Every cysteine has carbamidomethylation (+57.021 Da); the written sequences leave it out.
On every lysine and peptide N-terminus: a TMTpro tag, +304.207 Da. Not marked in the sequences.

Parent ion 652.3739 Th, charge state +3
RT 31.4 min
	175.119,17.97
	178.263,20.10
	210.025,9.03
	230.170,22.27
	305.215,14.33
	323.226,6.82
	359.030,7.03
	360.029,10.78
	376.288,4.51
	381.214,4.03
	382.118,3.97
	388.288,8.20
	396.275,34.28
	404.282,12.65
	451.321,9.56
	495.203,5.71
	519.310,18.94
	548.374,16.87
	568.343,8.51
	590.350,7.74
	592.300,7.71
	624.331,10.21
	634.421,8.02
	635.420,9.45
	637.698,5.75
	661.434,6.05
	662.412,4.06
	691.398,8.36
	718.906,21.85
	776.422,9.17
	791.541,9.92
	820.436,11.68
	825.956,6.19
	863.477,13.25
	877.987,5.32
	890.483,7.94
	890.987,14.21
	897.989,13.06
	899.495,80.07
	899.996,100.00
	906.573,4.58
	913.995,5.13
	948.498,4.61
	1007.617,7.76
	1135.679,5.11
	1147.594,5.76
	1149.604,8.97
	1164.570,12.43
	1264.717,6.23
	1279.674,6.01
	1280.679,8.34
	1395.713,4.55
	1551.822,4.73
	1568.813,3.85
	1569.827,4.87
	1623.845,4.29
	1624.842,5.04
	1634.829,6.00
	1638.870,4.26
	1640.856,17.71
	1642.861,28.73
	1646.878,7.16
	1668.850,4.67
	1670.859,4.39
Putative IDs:
* VDATEQTDLAKR [almost certain]
Mods: only the fixed ones; Calculated mass: 1954.0980 Da; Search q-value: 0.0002; From protein: Protein disulfide-isomerase A4 (Pdia4, P08003); Organism: Mus musculus; Residues whose order the peaks leave open: L9-K11
Assignments: 175.119 (y1), 305.215 (intact tag), 376.288 (a1), 396.275 (y4²⁺), 404.282 (b1), 519.310 (b2), 568.343 (y7²⁺), 590.350 (b3), 661.434 (y3-NH3), 691.398 (b4), 718.906 (y10²⁺), 776.422 (y11²⁺), 791.541 (y4), 820.436 (b5), 906.573 (y5), 948.498 (b6), 1007.617 (y6), 1135.679 (y7), 1164.570 (b8), 1264.717 (y8), 1551.822 (y11)

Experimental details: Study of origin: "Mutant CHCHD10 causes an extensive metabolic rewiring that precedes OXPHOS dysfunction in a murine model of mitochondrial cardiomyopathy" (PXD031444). The sample is from Mus musculus. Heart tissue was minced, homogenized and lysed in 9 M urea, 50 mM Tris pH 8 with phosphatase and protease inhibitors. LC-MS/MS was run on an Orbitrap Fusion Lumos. Conditions of this sample: material: heart. Enzyme used for proteolysis: trypsin. Setup: Orbitrap Fusion Lumos, HCD.